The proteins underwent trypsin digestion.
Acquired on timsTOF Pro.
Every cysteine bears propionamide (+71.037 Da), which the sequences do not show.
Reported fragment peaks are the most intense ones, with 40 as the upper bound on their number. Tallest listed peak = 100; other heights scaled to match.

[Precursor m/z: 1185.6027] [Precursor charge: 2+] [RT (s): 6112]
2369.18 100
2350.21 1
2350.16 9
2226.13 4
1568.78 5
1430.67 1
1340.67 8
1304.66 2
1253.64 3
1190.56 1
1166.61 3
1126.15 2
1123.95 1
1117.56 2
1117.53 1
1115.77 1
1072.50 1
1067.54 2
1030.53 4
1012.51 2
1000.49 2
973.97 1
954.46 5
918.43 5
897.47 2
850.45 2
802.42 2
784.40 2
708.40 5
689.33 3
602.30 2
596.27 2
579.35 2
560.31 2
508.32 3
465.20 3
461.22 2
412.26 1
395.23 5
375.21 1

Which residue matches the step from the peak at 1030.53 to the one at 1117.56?
The separation is 87.03, consistent with serine (S) at residue mass 87.03.

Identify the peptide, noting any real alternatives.
GSLLGCSIDISSVLDMEAITFK
Conf.: firm

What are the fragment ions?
[(395.23, "y3"), (508.32, "y4"), (579.35, "y5"), (602.30, "b6"), (689.33, "b7"), (708.40, "y6"), (784.40, "b8-18"), (802.42, "b8"), (954.46, "y8"), (1000.49, "y18^2+"), (1012.51, "b10-18"), (1030.53, "b10"), (1067.54, "y9"), (1117.56, "b11"), (1166.61, "y10"), (1253.64, "y11"), (1340.67, "y12"), (1568.78, "y14"), (2226.13, "y20")]

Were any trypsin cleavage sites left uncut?
None were missed.

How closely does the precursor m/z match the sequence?
Computed m/z 1185.6002, giving +2.1 ppm error.

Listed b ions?
b6, b7, b8, b10 and b11.